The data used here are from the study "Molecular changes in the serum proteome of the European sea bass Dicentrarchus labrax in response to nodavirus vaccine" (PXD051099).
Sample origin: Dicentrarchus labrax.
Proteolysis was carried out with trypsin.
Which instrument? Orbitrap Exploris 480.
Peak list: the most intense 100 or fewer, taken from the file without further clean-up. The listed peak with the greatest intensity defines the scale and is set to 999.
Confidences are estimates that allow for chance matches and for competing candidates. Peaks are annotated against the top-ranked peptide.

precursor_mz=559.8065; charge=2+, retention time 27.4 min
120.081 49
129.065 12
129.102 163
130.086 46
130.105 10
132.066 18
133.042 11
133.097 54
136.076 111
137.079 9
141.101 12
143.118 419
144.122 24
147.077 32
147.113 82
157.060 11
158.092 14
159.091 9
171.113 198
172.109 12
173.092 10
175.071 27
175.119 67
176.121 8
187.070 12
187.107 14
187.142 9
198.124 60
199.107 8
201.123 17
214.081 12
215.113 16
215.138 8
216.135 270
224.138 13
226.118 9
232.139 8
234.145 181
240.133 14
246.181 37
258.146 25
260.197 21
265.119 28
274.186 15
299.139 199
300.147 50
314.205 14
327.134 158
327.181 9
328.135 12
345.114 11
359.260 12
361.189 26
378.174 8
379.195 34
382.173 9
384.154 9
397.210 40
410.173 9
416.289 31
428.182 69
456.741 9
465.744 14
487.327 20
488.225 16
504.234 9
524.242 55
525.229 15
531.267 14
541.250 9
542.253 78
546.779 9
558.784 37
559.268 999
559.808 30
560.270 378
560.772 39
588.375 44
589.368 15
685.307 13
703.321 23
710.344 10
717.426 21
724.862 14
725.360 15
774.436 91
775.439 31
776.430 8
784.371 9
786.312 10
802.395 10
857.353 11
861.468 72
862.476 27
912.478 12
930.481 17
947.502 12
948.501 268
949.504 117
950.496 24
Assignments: 129.102 -> y1-H2O+; 130.086 -> y1-NH3+; 130.105 -> y1-H2O+ isotope; 143.118 -> a2+; 144.122 -> a2+ isotope; 147.113 -> y1+; 171.113 -> b2+; 240.133 -> b3-H2O+; 246.181 -> y2+; 258.146 -> b3+; 359.260 -> y3+; 416.289 -> y4+; 465.744 -> y10-H2O++; 487.327 -> y5+; 559.808 -> precursor++; 588.375 -> y6+; 685.307 -> b8-H2O+; 703.321 -> b8+; 774.436 -> y8+; 775.439 -> y8+ isotope; 861.468 -> y9+; 862.476 -> y9+ isotope; 930.481 -> y10-H2O+; 948.501 -> y10+; 949.504 -> y10+ isotope
What it could be:
  AVSSGQ[+0.9840]TAGLVK - very high
Molecular formula: C47H83N13O18 | Calculated monoisotopic mass: 1117.5979 Da | Precursor error: +0.5 ppm | Share of listed intensity explained: 33% | Bond coverage: 9 of 11 | Precursor neutral mass: 1117.598 Da | Residues the ladder does not order: A1-V2, G5-Q6